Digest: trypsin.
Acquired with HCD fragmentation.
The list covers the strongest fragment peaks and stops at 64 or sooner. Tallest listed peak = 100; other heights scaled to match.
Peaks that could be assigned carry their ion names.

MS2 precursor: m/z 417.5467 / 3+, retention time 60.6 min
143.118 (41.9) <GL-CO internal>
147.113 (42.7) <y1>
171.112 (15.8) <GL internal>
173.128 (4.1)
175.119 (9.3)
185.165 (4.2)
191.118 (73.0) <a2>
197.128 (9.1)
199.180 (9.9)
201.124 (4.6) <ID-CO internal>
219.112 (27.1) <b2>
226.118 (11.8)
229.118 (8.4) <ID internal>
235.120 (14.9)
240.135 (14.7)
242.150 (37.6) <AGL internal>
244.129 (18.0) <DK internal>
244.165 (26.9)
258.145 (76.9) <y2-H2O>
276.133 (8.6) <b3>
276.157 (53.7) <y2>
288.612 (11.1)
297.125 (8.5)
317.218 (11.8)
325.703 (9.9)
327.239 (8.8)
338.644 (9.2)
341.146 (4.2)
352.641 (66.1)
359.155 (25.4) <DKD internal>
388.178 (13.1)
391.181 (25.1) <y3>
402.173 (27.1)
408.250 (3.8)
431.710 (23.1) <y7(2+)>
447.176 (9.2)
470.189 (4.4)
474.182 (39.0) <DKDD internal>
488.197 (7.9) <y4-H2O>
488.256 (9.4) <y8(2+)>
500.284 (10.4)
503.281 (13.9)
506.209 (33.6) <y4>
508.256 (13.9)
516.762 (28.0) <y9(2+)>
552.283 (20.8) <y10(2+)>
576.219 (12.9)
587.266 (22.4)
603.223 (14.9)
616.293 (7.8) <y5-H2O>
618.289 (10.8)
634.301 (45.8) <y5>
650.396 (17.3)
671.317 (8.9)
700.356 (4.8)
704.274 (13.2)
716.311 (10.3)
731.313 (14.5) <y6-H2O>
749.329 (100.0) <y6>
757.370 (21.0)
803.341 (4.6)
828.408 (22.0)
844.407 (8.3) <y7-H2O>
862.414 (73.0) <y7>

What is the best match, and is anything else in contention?
FAGLIDKDDEK
How sure: 99%

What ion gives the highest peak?
That peak, m/z 749.329, is y6: the last 6 residues (DKDDEK), charge 1+.

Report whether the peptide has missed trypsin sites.
1 altogether: after K7.